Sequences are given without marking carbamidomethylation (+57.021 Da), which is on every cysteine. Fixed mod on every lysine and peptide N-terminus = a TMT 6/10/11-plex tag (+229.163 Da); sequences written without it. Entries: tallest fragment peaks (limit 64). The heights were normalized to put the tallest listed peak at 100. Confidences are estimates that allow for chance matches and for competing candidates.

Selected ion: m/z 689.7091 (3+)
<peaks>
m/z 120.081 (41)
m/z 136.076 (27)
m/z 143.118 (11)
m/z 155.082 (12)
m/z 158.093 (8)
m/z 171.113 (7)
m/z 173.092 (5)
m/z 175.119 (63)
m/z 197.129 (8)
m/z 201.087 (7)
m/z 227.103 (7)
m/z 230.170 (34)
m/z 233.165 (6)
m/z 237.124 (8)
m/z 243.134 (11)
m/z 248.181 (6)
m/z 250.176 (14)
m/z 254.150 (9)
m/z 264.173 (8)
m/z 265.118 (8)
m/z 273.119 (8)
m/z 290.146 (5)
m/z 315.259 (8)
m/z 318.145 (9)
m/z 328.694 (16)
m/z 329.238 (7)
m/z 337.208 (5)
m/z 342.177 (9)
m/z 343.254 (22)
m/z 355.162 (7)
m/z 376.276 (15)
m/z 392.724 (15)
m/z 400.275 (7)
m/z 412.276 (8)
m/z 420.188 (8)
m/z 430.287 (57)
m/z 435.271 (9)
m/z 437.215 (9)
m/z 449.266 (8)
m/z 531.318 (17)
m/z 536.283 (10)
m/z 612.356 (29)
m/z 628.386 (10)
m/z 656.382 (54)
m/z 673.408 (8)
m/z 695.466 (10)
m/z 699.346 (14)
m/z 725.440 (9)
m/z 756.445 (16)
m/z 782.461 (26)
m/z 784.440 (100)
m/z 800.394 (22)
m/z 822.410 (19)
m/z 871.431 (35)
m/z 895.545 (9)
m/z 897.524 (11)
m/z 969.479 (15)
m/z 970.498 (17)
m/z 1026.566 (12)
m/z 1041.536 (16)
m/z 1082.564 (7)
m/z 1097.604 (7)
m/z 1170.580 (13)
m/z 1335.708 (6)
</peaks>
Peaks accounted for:
y1: 175.119
y2: 290.146
y3: 437.215
y4: 536.283
y5: 699.346
y6: 800.394
y7: 871.431
y8: 970.498
y9: 1041.536
y10: 1170.580
b1: 343.254
b2: 430.287
b4: 656.382
b5: 784.440
b6: 897.524
b7: 1026.566
b8: 1097.604
y1-NH3: 158.093
y2-NH3: 273.119
y3-NH3: 420.188
b2-H2O: 412.276
a1: 315.259
a4: 628.386
a5: 756.445
internal-AV-CO: 143.118
internal-AT-H2O: 155.082
internal-AV: 171.113
internal-AT: 173.092
internal-EA: 201.087
internal-PE: 227.103
internal-TY-CO: 237.124
internal-IE: 243.134
internal-TY: 265.118
internal-PEQ: 355.162
F immonium: 120.081
Y immonium: 136.076
cleaved tag: 230.170
First choice: LSPEQIEAVATYVFDR (confidence 99%)
PTMs: only the fixed ones; Formula: C91[13C]4H148N21[15N]O29; Precursor error: +8.1 ppm; Bonds covered: 14 of 15; Observed mass: 2066.105 Da; Stretches of unproven order: P3-E4
Further peaks fit a co-eluting peptide: LGPDIGLQGNIDPGVLFGSQDFIR/4 at m/z 690.13, with b2 400.275, y3 435.271, b4 612.356, b5 725.440, b6 782.461, y7 822.410, b7 895.545, y8 969.479, y9 1082.564, y12 1335.708

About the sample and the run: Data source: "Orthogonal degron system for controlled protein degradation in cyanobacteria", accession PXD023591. Organism: Synechococcus elongatus PCC 7942 = FACHB-805. Sample conditions: strain: PCC 7942; method: TMT labelling, nanoLC-MS/MS Q Exactive HF-X, HCD DDA; mixed conditions: uninduced, 2 h induced, 4 h induced degron system (3 replicates each). Digestion protease: trypsin.